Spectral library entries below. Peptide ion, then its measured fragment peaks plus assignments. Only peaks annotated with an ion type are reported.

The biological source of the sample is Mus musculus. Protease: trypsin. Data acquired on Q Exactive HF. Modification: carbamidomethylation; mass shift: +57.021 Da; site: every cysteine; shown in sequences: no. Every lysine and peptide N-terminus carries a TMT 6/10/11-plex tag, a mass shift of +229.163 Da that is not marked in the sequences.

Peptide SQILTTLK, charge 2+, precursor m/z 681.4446
230.171,100 <cleaved tag>
289.208,14 <a(1)>
317.203,32 <b(1)>
376.276,36 <y(1)>
417.267,8 <a(2)>
427.252,5 <b(2)-18>
445.261,35 <b(2)>
489.360,10 <y(2)>
523.346,10 <y(7)^2>
530.351,13 <a(3)>
558.347,21 <b(3)>
590.409,10 <y(3)>
671.432,17 <b(4)>
691.456,14 <y(4)>
754.467,4 <b(5)-18>
772.479,9 <b(5)>
804.541,12 <y(5)>
855.514,5 <b(6)-18>
873.527,6 <b(6)>
917.624,4 <y(6)>
Estimated probability: 99%

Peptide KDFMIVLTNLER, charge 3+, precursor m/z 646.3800
102.056,10 <imm E>
112.088,9 <imm R-17>
120.081,17 <imm F>
158.093,9 <y(1)-17>
175.119,53 <y(1)>
185.165,7 <int. IV-28>
213.160,6 <int. IV>
216.098,11 <int. TN>
230.171,60 <cleaved tag>
329.182,7 <int. LTN>
351.732,100 <b(2)^2>
425.266,39 <b(3)^2>
490.787,57 <b(4)^2>
514.261,9 <y(4)-17>
547.330,50 <b(5)^2>
596.863,37 <b(6)^2>
632.338,16 <y(5)>
653.406,9 <b(7)^2>
694.925,9 <b(8)-18^2>
702.457,9 <b(2)>
745.423,22 <y(6)>
844.490,21 <y(7)>
849.526,7 <b(3)>
957.576,14 <y(8)>
980.566,11 <b(4)>
1088.616,8 <y(9)>
1235.686,16 <y(10)>
1350.716,7 <y(11)>
Estimated probability: 90%